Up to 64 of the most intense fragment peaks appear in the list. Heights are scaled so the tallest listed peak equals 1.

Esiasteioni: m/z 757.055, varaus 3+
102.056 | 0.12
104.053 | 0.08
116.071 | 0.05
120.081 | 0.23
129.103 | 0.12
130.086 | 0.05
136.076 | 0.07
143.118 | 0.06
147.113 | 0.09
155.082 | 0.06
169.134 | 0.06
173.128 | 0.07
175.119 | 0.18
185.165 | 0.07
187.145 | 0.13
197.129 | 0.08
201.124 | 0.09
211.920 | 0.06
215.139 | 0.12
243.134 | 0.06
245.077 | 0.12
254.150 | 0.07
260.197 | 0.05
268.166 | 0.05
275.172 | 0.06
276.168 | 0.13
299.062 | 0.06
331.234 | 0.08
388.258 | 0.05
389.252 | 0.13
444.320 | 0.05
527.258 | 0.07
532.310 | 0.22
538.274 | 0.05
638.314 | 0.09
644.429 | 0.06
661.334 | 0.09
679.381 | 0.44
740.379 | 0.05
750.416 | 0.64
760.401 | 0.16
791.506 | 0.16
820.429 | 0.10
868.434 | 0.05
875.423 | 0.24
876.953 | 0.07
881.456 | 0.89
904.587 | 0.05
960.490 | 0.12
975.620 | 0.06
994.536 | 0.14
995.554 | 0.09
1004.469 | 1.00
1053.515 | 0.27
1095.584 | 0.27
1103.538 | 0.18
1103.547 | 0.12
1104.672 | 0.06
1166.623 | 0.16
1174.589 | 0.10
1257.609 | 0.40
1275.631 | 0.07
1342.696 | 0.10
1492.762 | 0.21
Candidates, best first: {"DFRELVDEVATLMAFE[Methyl]ITR": "90%"}
Modifications: methylation on E16; Elemental formula: C101H161N25O32S; Bond coverage: 14 of 18; From protein: Uracil phosphoribosyltransferase (upp, P39149); Location: 28-46; Taxon: Bacillus subtilis
Assignments:
m/z 175.119: y1
m/z 276.168: y2
m/z 389.252: y3
m/z 532.310: y4
m/z 679.381: y5
m/z 750.416: y6
m/z 881.456: y7
m/z 994.536: y8
m/z 1095.584: y9
m/z 1166.623: y10
m/z 661.334: b5
m/z 760.401: b6
m/z 875.423: b7
m/z 1004.469: b8
m/z 1103.538: b9
m/z 1174.589: b10
m/z 1275.631: b11
m/z 638.314: b11(2+)
m/z 1257.609: b11-H2O
m/z 187.145: internal-TL-CO
m/z 197.129: internal-TL-H2O
m/z 215.139: internal-TL
m/z 243.134: internal-EL
m/z 245.077: internal-DE
m/z 102.056: imm E
m/z 104.053: imm M
m/z 120.081: imm F

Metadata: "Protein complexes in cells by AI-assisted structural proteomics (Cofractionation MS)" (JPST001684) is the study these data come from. The sample was obtained from Bacillus subtilis subsp. subtilis str. 168. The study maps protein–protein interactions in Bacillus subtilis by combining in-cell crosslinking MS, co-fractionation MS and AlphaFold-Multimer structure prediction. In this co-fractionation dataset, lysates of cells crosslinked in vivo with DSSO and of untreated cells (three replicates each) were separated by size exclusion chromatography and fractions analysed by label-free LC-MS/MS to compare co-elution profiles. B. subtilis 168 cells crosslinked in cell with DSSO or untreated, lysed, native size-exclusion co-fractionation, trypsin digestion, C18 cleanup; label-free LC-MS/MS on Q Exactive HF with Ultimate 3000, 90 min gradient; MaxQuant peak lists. The sample: strain: 168. Enzyme: trypsin.